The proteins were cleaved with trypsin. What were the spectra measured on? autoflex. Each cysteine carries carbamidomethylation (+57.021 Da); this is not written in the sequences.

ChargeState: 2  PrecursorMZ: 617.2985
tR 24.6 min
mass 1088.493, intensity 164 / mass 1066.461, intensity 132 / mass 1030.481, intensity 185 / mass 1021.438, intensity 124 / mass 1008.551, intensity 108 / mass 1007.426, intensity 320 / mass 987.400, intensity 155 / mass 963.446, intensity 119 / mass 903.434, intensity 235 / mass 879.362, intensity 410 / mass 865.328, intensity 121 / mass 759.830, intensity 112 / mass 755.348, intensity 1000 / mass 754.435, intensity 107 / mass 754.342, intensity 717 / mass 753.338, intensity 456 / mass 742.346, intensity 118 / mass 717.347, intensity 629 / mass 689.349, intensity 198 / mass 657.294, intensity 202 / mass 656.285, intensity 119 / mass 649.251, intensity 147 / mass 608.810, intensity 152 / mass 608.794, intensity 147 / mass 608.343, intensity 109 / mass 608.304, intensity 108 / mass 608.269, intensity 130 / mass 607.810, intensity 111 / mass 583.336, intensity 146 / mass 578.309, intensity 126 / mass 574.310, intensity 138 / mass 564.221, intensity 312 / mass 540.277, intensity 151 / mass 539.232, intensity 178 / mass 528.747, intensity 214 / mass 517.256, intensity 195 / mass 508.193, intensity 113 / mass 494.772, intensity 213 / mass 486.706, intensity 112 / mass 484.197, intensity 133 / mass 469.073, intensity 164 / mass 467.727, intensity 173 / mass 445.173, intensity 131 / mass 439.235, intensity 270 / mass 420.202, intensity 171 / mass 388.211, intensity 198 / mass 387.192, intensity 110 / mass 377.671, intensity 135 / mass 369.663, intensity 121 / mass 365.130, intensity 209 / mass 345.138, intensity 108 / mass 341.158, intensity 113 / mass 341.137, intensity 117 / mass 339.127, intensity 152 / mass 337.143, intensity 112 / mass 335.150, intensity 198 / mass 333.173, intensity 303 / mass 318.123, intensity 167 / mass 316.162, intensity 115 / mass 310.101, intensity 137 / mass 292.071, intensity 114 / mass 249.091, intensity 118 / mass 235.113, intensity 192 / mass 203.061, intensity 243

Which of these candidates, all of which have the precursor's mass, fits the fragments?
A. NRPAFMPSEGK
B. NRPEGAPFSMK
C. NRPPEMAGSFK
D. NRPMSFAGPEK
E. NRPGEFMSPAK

Answer: A, NRPAFMPSEGK. Looking at matched b and y ions, we get 7 for A, 1 for B, 1 for C, 1 for D and 1 for E.

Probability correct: 99%
Fragment assignments: {"333.173": "y3+", "420.202": "y4+", "439.235": "b4+", "517.256": "y5+", "608.304": "p-H2O++", "608.794": "p-NH3++", "608.810": "p-H2O++ M+1", "689.349": "a6+", "717.347": "b6+", "963.446": "y9+", "1030.481": "b9+"}